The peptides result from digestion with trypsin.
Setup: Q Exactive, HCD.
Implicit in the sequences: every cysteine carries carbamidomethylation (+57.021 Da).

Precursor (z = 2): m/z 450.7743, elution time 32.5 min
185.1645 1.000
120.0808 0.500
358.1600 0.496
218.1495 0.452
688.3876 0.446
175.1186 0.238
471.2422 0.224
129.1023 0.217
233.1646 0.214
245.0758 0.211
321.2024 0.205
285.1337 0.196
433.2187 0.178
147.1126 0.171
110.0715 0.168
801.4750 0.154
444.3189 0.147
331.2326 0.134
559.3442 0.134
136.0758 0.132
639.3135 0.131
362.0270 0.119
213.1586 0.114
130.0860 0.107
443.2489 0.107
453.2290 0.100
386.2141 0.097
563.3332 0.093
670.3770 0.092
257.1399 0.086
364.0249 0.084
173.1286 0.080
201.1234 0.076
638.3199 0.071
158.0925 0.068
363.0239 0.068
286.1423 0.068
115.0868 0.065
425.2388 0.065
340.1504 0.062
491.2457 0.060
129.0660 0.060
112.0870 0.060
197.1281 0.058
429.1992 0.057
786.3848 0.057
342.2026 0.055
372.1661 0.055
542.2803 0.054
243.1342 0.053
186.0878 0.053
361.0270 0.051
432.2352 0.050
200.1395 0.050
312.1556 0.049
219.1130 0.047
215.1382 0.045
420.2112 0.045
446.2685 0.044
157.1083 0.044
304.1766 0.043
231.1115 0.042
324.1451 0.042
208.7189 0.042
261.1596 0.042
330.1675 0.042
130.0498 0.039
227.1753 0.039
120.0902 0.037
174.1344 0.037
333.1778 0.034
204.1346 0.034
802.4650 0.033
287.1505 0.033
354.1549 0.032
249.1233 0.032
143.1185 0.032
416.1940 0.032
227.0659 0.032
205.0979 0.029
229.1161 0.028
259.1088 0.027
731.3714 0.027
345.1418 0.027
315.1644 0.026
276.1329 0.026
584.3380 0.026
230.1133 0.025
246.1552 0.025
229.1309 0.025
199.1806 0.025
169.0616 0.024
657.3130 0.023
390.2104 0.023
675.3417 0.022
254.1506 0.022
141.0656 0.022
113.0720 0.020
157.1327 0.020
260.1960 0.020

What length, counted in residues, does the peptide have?
The peptide is 8 residues long.

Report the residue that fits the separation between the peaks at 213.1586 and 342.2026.
The match is glutamate (E): gap 129.0440, residue mass 129.0426.

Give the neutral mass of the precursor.
(m/z − 1.00728) × 2 = 899.534 Da.

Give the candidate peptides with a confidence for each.
VIEDLIAK [99%]

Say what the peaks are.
{"y1": 147.1126, "y2": 218.1495, "y3": 331.2326, "y4": 444.3189, "y5": 559.3442, "y6": 688.3876, "y7": 801.4750, "b2": 213.1586, "b3": 342.2026, "y1-H2O": 129.1023, "y1-NH3": 130.0860, "y2-H2O": 200.1395, "y2-NH3": 201.1234, "y6-H2O": 670.3770, "a2": 185.1645, "int(IED-H2O)": 340.1504, "int(IED)": 358.1600, "int(IEDL)": 471.2422}

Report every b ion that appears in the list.
b2 and b3.